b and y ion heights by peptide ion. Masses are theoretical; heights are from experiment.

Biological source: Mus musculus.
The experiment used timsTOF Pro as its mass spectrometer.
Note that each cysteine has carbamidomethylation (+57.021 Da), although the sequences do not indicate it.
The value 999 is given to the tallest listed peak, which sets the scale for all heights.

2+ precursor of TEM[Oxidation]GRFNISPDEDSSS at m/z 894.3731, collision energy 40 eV
395.141[679] = y4
524.183[292] = y5
591.255[490] = b5
639.210[452] = y6
736.263[811] = y7
738.324[471] = b6
823.295[763] = y8
852.367[471] = b7
936.379[999] = y9
965.451[923] = b8
1050.422[415] = y10
1052.483[519] = b9

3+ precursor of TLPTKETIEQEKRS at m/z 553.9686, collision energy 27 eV
312.192[138] = b3
390.246[118] = y3
495.764[158] = y8(2+)
519.289[74] = y4
541.334[74] = b5
560.286[152] = y9(2+)
624.333[128] = y10(2+)
647.347[77] = y5
670.377[79] = b6
674.857[115] = y11(2+)
723.383[999] = y12(2+)
771.425[76] = b7
776.390[35] = y6
884.509[76] = b8
889.474[56] = y7
990.521[35] = y8
1013.551[17] = b9

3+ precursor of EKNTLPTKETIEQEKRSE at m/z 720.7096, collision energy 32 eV
372.188[156] = b3
391.194[279] = y3
473.235[435] = b4
519.289[296] = y4
560.286[368] = y9(2+)
571.806[329] = b10(2+)
586.320[167] = b5
628.348[480] = b11(2+)
648.331[156] = y5
692.870[312] = b12(2+)
776.390[117] = y6
787.905[910] = y13(2+)
844.447[301] = y14(2+)
894.971[469] = y15(2+)
905.432[195] = y7
951.992[999] = y16(2+)
1018.516[296] = y8

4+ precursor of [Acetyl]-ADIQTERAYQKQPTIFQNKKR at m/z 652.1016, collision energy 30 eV
342.166[746] = b3
410.743[474] = y6(2+)
431.309[363] = y3
470.225[156] = b4
517.809[435] = y8(2+)
545.352[58] = y4
566.335[999] = y9(2+)
609.791[389] = b10(2+)
630.365[383] = y10(2+)
673.410[714] = y5
673.839[422] = b11(2+)
694.412[428] = y11(2+)
737.868[513] = b12(2+)
758.441[525] = y12(2+)
820.479[383] = y6
836.918[460] = b14(2+)
839.973[428] = y13(2+)
856.416[246] = b7
893.460[415] = b15(2+)
927.453[227] = b8
933.563[292] = y7
966.994[409] = b16(2+)
1034.611[208] = y8
1068.587[234] = y17(2+)
1090.516[65] = b9

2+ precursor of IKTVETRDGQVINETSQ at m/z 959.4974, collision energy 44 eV
464.199[314] = y4
578.242[999] = y5
672.393[462] = b6
691.326[379] = y6
790.394[268] = y7
943.521[592] = b8
975.474[370] = y9
1090.501[361] = y10

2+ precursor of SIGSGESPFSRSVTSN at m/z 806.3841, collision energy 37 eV
321.140[934] = y3
345.177[753] = b4
402.198[143] = b5
507.241[467] = y5
531.241[415] = b6
618.273[999] = b7
663.342[467] = y6
715.326[376] = b8
750.374[130] = y7
862.394[519] = b9
897.442[454] = y8
949.426[246] = b10
994.495[921] = y9
1081.527[999] = y10

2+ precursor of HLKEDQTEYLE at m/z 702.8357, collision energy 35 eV
424.208[725] = y3
508.288[490] = b4
553.250[548] = y4
623.315[411] = b5
751.373[999] = b6
782.357[656] = y6
852.421[754] = b7
897.384[206] = y7
981.464[725] = b8

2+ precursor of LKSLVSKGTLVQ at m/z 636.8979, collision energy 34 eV
329.218[537] = b3
359.229[865] = y3
442.302[179] = b4
541.371[686] = b5
628.403[924] = b6
645.393[716] = y6
732.425[835] = y7
756.498[656] = b7
813.519[820] = b8
831.493[671] = y8
914.567[134] = b9
944.578[716] = y9
1027.651[522] = b10
1031.609[999] = y10

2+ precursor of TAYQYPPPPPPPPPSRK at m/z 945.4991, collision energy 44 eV
336.155[509] = b3
464.214[999] = b4
584.352[396] = y5
627.277[659] = b5
681.404[415] = y6
724.330[575] = b6
778.457[226] = y7
821.383[631] = b7
875.510[584] = y8
918.436[434] = b8
972.562[396] = y9
1069.615[565] = y10

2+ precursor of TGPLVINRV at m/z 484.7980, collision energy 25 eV
369.213[185] = b4
388.230[216] = y3
468.282[175] = b5
501.314[918] = y4
581.366[36] = b6
600.383[999] = y5
713.467[559] = y6
810.520[214] = y7
851.510[88] = b8
867.541[31] = y8

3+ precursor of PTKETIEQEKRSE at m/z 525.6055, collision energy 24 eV
324.669[86] = y5(2+)
327.203[161] = b3
335.692[69] = b6(2+)
388.698[207] = y6(2+)
391.194[135] = y3
400.213[78] = b7(2+)
453.220[188] = y7(2+)
456.245[121] = b4
464.243[73] = b8(2+)
509.762[172] = y8(2+)
519.289[363] = y4
528.764[204] = b9(2+)
557.293[114] = b5
560.286[264] = y9(2+)
592.812[28] = b10(2+)
624.807[588] = y10(2+)
648.331[236] = y5
670.377[114] = b6
670.862[73] = b11(2+)
688.854[973] = y11(2+)
714.378[50] = b12(2+)
739.378[999] = y12(2+)
776.390[201] = y6
799.420[119] = b7
905.432[266] = y7
927.478[64] = b8
1018.516[67] = y8
1056.521[91] = b9

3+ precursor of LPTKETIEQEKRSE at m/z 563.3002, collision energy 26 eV
388.698[680] = y6(2+)
519.289[933] = y4
560.286[702] = y9(2+)
569.329[505] = b5
648.331[494] = y5
739.378[999] = y12(2+)
776.390[307] = y6
787.905[988] = y13(2+)
905.432[220] = y7
1018.516[439] = y8

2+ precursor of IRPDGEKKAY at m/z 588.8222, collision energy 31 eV
381.213[446] = y3
482.272[340] = b4
509.308[200] = y4
539.294[266] = b5
638.351[233] = y5
668.336[826] = b6
695.372[253] = y6
796.431[999] = b7
907.452[313] = y8
924.526[473] = b8